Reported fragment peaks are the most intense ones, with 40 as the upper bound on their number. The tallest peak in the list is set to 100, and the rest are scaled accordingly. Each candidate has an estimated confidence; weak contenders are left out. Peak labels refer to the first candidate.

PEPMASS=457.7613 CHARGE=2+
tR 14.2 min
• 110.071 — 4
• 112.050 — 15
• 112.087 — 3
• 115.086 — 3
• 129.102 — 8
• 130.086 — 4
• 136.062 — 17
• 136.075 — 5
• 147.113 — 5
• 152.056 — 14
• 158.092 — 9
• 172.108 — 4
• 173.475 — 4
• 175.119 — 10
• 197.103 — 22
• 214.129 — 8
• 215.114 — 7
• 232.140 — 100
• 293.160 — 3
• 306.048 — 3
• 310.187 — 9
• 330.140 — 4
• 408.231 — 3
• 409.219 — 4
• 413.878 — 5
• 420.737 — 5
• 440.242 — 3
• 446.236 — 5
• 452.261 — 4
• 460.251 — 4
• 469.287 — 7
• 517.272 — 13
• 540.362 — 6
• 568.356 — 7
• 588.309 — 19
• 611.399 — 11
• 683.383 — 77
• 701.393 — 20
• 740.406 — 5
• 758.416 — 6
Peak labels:
y1 +R: 175.119
y2 +G: 232.140
y4 +VD: 446.236
y5 +A: 517.272
y6 +A: 588.309
y7 +L: 701.393
b2 +GR: 214.129
b5 +LAA: 469.287
b6 +V: 568.356
b7 +D: 683.383
b8 +G: 740.406
y1-NH3: 158.092
y2-NH3: 215.114
y3-NH3: 330.140
y8-NH3++: 420.737
b2-NH3: 197.103
b3-NH3: 310.187
b5-NH3: 452.261
a6: 540.362
imm R-NH3: 112.087
First choice: GRLAAVDGR
Conf.: firm
Modifications: none; Molecular formula: C37H67N15O12; Calculated mass: 913.5094 Da; Bond coverage: 7 of 8; Protein match: Single-stranded DNA-binding protein (ssb, T0D9D7); Position in protein: 68-76

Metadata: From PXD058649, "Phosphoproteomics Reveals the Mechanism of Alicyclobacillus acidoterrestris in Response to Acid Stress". Derived from Alicyclobacillus acidoterrestris. The study asks how the juice-spoilage bacterium Alicyclobacillus acidoterrestris responds to acid stress at the level of protein phosphorylation. Log-phase cells were moved into medium at pH 2.0, 2.5, 3.0 or 4.0 (control) for 20 or 60 minutes and analysed by quantitative phosphoproteomics. Experimental condition: material: cells; medium: AAM medium. Protease for the digest: trypsin. The instrument was Q Exactive HF, and the fragmentation method was HCD.